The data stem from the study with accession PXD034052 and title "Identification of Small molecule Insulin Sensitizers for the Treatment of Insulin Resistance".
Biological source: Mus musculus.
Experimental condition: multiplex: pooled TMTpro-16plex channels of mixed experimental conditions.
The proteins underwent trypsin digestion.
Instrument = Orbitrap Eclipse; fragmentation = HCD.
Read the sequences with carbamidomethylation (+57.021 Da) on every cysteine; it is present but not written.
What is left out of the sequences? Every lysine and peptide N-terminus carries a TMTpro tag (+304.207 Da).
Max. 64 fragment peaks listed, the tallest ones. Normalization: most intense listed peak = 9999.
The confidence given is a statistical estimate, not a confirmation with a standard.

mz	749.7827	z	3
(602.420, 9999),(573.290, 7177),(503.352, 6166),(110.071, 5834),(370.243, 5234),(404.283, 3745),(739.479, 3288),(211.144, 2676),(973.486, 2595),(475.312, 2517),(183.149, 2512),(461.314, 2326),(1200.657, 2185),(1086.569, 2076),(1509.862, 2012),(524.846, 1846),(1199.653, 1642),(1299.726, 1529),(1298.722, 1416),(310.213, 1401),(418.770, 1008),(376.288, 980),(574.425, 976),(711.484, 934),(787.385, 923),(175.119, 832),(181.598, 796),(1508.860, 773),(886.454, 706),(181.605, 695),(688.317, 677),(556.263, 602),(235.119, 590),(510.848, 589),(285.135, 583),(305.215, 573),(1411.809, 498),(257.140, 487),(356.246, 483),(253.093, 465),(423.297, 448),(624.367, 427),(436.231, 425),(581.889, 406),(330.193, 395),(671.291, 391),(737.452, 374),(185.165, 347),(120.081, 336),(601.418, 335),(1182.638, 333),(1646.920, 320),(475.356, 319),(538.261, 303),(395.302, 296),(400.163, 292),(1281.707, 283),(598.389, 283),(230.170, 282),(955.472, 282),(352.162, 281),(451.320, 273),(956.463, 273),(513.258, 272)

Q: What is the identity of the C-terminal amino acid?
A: Arginine (R)

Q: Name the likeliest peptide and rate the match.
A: VVVHPLVLLSVVDHFNR (99%)

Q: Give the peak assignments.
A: 110.071 is imm(H), 120.081 is imm(F), 175.119 is y1, 183.149 is int. PL-CO, 211.144 is int. PL, 235.119 is int. HP, 253.093 is int. DH, 257.140 is int. HF-CO, 285.135 is int. HF, 305.215 is tag ion, 310.213 is int. PLV, 352.162 is int. VDH, 370.243 is b4 2+, 376.288 is a1, 400.163 is int. DHF, 404.283 is b1, 418.770 is b5 2+, 423.297 is int. PLVL, 436.231 is y3, 475.312 is b6 2+, 475.356 is a2, 503.352 is b2, 524.846 is b7 2+, 556.263 is y4-NH3, 573.290 is y4, 574.425 is a3, 602.420 is b3, 671.291 is y5-NH3, 688.317 is y5, 711.484 is a4, 739.479 is b4, 787.385 is y6, 886.454 is y7, 955.472 is y8-H2O, 956.463 is y8-NH3, 973.486 is y8, 1086.569 is y9, 1182.638 is y10-NH3, 1199.653 is y10, 1200.657 is y10 13C, 1281.707 is y11-NH3, 1298.722 is y11, 1299.726 is y11 13C, 1411.809 is y12, 1508.860 is y13